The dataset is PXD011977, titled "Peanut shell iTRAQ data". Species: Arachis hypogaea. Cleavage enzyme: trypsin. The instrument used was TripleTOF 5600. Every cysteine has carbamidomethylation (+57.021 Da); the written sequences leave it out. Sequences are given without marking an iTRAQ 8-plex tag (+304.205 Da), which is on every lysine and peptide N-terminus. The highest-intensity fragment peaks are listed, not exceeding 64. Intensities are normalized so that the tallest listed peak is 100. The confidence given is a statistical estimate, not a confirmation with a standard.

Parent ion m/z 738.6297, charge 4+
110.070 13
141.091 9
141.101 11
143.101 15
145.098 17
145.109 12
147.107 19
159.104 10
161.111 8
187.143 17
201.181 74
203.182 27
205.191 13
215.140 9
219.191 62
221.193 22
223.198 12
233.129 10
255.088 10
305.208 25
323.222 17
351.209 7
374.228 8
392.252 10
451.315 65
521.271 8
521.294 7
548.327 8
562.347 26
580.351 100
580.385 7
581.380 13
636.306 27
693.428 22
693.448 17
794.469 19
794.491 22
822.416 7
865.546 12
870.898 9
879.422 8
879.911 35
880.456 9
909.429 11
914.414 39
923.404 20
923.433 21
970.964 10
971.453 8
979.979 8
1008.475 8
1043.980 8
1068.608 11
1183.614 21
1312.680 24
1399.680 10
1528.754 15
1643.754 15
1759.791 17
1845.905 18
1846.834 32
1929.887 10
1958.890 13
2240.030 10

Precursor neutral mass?
Applying (m/z − 1.00728) × 4 yields 2950.490 Da.

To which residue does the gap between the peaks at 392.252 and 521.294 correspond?
Subtraction gives 129.042, which matches the residue mass of glutamate (E) (129.043).

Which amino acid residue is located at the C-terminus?
K = lysine.

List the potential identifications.
  SEDKDESEDDSLQATIEK, firm

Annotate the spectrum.
187.143	int(TI-CO)
215.140	int(TI)
392.252	b1
451.315	y1
521.294	b2
562.347	y2-H2O
580.351	y2
636.306	b3
693.448	y3
794.491	y4
865.546	y5
870.898	b10-H2O²⁺
879.911	b10²⁺
914.414	b11-H2O²⁺
923.433	b11²⁺
970.964	b12-H2O²⁺
971.453	b12-NH3²⁺
979.979	b12²⁺
1043.980	b13²⁺
1068.608	b4
1312.680	b6
1528.754	b8
1643.754	b9
1958.890	b12

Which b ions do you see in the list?
b1, b2, b3, b4, b6, b8, b9, b10, b11, b12 and b13.